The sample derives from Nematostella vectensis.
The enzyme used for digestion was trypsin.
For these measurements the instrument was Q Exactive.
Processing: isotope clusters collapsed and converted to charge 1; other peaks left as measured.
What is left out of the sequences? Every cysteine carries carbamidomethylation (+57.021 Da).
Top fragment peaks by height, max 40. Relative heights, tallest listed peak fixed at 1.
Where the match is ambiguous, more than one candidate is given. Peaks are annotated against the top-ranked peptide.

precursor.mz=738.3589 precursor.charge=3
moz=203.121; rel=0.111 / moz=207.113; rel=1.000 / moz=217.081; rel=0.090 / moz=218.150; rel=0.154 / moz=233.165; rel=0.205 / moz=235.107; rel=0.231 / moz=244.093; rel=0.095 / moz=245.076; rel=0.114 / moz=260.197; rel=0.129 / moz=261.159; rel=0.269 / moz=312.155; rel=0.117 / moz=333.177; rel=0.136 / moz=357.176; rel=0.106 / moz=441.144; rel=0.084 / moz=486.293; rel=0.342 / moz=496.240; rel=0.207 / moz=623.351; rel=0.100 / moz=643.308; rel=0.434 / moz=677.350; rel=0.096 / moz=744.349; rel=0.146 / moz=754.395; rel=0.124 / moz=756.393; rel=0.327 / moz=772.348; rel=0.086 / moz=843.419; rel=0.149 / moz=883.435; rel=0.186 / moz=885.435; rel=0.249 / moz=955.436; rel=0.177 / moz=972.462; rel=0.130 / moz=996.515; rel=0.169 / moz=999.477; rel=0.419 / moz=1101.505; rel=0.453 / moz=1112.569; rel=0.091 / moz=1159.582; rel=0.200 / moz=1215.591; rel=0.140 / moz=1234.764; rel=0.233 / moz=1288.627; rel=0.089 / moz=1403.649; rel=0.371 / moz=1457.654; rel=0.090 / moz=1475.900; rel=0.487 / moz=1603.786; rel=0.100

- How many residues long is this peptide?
  Number of residues: 19.

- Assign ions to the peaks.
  [(1101.505, "b10"), (643.308, "y5"), (999.477, "y8"), (756.393, "y6"), (885.435, "y7"), (496.240, "y4"), (955.436, "b9-NH3"), (218.150, "y2"), (843.419, "b8"), (744.349, "b7"), (333.177, "y3"), (972.462, "b9"), (312.155, "b3-H2O"), (357.176, "int(EIN)"), (1112.569, "y9"), (217.081, "b2")]

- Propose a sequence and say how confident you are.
  DTINKGDVEEINELFYDAK, probability 99%

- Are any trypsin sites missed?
  1, located after K5.

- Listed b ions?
  b2, b7, b8, b9 and b10.

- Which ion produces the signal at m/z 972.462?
  Peak at m/z 972.462, assigned b9: the first 9 residues (DTINKGDVE), charge 1+.

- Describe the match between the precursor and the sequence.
  The expected m/z is 738.3585, making the error +0.6 ppm.